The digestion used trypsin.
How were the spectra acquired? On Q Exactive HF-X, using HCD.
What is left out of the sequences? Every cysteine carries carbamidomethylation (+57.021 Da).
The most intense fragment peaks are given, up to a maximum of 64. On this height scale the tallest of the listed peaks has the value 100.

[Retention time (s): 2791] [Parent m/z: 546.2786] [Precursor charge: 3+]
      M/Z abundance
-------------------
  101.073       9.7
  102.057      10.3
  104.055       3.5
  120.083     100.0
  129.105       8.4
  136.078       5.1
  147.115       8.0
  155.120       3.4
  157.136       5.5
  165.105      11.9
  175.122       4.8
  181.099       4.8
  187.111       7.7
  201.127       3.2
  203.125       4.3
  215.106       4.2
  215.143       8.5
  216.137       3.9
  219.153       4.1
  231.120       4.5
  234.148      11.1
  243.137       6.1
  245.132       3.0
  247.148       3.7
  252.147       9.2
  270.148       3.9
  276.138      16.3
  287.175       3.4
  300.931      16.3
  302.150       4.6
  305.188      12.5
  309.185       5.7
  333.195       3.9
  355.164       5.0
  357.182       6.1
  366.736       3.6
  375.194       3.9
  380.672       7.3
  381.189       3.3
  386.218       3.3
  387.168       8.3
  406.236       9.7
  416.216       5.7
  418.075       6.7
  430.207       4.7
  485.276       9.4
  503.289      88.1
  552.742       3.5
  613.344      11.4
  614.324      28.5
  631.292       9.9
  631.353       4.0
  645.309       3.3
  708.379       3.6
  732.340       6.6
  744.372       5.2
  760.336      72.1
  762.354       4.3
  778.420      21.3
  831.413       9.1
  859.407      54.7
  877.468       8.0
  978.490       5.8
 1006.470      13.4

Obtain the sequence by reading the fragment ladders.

The 3+ precursor at m/z 546.2786 corresponds to a neutral mass of 1635.814 Da.

y-ion ladder, read starting at the C-terminus, from H2O plus a proton (19.018):
y1 147.115: +128.097 = K
y2 234.148: +87.033 = S
y3 305.188: +71.040 = A
y4 406.236: +101.048 = T
y5 503.289: +97.053 = P
y6 631.353: +128.064 = Q
y7 778.420: +147.067 = F
Last y -> MH+ (whole peptide): 858.40 = a gap, not read here

b ladder, read from the N-terminal end, beginning with a proton (1.007):
b? 387.168: +386.161 = a gap, not read here
b? 631.292: +244.124 = maybe F + P, or L/I + M; order not shown
b? 760.336: +129.044 = E
b? 859.407: +99.071 = V
b? 1006.470: +147.063 = F

These steps get as far as (386.161 Da)(244.124 Da)EVFQPTASK, leaving the gaps open.

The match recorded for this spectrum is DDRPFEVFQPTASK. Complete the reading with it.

The gap of 386.161 is DDR, calculated 386.155.
The gap of 244.124 is PF, calculated 244.121.
The whole peptide comes to 1635.789 Da, against 1635.814 measured.

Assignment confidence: 99%
What each peak is: imm Q 101.073, imm E 102.057, imm F 120.083, y1-H2O 129.105, y1 147.115, y2-H2O 216.137, internal VF-CO 219.153, y2 234.148, internal PF 245.132, internal VF 247.148, y5²⁺ 252.147, internal PTA 270.148, internal FQ 276.138, y3-H2O 287.175, y3 305.188, internal PTAS 357.182, b6²⁺ 380.672, b3 387.168, y4 406.236, b7²⁺ 430.207, y5-H2O 485.276, y5 503.289, y6-H2O 613.344, y6-NH3 614.324, b5 631.292, y6 631.353, a6 732.340, b6 760.336, y7 778.420, a7 831.413, b7 859.407, b8 1006.470